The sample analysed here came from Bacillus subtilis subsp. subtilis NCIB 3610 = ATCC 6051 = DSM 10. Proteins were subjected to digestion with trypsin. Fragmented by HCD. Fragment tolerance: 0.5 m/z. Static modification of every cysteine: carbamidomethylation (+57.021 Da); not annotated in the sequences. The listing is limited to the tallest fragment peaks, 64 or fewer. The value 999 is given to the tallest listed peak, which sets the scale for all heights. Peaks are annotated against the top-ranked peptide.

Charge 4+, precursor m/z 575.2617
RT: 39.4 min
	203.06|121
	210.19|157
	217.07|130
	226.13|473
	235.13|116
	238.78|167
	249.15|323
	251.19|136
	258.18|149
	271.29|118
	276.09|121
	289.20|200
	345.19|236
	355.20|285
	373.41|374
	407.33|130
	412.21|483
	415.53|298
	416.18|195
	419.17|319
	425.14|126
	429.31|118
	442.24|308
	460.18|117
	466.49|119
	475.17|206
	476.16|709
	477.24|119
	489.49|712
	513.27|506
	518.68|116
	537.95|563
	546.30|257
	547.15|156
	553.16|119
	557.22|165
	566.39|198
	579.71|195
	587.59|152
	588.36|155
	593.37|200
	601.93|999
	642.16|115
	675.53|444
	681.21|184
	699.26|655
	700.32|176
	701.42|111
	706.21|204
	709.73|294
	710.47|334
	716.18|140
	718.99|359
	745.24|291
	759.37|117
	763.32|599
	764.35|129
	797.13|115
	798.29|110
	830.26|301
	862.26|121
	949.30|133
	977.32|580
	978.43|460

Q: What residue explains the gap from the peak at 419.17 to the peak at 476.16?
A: Difference 56.99, in line with glycine (G) (residue mass 57.02).

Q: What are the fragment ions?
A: y3^2+ (210.19), y4^2+ (238.78), y5^2+ (289.20), b3 (416.18), y3 (419.17), y9^2+ (475.17), y4 (476.16), y4 M+1 (477.24), b7^2+ (489.49), b8^2+ (537.95), b4 (553.16), b9^2+ (601.93), b10^2+ (675.53), y6 (706.21), b11-18^2+ (709.73), b5 (716.18), b11^2+ (718.99), y7-18 (745.24), b12-18^2+ (759.37), y7 (763.32), y7 M+1 (764.35), b13^2+ (797.13), b6 (830.26), y8 (862.26), y9 (949.30), b7 (977.32), b7 M+1 (978.43)

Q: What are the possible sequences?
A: FMHHYNFPQFSVGETGPM(+15.99)R
Confidence: firm, 99%

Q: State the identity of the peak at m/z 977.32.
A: m/z 977.32 is labelled b7, which refers to the first 7 residues (FMHHYNF), charge 1+.